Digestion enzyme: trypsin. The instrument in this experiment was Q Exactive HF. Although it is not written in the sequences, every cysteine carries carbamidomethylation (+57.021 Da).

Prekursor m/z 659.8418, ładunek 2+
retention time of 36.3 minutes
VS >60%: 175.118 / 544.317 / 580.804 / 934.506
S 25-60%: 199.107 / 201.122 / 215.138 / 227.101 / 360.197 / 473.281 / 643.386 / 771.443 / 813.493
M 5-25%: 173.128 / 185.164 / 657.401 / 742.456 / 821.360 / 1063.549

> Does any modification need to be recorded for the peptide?
No modifications to list.

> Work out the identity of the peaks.
175.118: y1 +R; 360.197: y3 +GQ; 473.281: y4 +L; 544.317: y5 +A; 657.401: y6 +I; 771.443: y7 +N; 934.506: y8 +Y; 1063.549: y9 +E; 580.804: y10++ +P; 199.107: int(TP); 227.101: int(PE)

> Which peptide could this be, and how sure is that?
GTPEYNIALGQR
Confidence: confident
Other contenders: none in contention